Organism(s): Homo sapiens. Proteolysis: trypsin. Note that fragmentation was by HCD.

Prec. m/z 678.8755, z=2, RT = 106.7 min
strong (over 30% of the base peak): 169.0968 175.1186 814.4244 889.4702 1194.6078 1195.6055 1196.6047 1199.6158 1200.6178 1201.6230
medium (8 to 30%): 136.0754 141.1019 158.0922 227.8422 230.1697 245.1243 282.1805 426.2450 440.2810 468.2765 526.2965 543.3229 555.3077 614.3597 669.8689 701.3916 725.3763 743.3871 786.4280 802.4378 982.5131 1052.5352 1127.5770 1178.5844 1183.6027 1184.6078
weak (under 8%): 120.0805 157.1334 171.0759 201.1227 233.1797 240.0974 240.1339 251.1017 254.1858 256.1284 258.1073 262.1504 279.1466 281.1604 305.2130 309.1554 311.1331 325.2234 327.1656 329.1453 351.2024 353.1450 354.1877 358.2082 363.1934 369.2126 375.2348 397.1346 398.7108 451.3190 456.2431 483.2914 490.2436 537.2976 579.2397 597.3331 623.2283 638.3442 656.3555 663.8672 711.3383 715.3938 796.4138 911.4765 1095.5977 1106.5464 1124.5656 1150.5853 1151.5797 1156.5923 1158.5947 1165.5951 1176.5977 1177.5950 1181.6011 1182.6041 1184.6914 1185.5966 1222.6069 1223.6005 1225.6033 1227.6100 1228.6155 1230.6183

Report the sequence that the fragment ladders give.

Precursor at m/z 678.8755 and 2+, hence neutral mass 1355.736 Da.

Start at 19.018 (water plus a proton) and follow the y series from the C-terminus:
y1 175.1186: +156.1008 = R
y2 262.1504: +87.0318 = S
y3 375.2348: +113.0844 = L/I
y5 543.3229: +168.0881 = a mass that would fit A + P
y6 614.3597: +71.0368 = A
y7 701.3916: +87.0319 = S
y8 802.4378: +101.0462 = T
y9 889.4702: +87.0324 = S
From the last y ion to the intact peptide (MH+): 467.27 = Y with the terminal +304.21

b ions, from the N-terminus, starting at a proton (1.007):
b1 468.2765: +467.2692 = Y with the terminal +304.21
b2 555.3077: +87.0312 = S
b3 656.3555: +101.0478 = T
b4 743.3871: +87.0316 = S
b5 814.4244: +71.0373 = A
b6 911.4765: +97.0521 = P
b7 982.5131: +71.0366 = A
b8 1095.5977: +113.0846 = L/I
Remaining mass between the last b ion and MH+ - H2O: 243.14 = a mass that would fit R + S

The matched sequence, [TMTpro]-YSTSAPAISR, has a theoretical mass of 1355.737 Da. The ladders do not distinguish L from I.

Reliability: firm
Peaks accounted for:
136.0754 → imm(Y)
158.0922 → y1-NH3
175.1186 → y1
240.1339 → int APA
245.1243 → y2-NH3
256.1284 → int SAP
262.1504 → y2
282.1805 → int PAI
305.2130 → whole tag
327.1656 → int SAPA
351.2024 → y7++
358.2082 → y3-NH3
369.2126 → int PAIS
375.2348 → y3
440.2810 → a1
468.2765 → b1
526.2965 → y5-NH3
537.2976 → b2-H2O
543.3229 → y5
555.3077 → b2
597.3331 → y6-NH3
614.3597 → y6
638.3442 → b3-H2O
656.3555 → b3
669.8689 → parent-H2O++
701.3916 → y7
715.3938 → a4
725.3763 → b4-H2O
743.3871 → b4
786.4280 → a5
796.4138 → b5-H2O
802.4378 → y8
814.4244 → b5
889.4702 → y9
911.4765 → b6
982.5131 → b7
1095.5977 → b8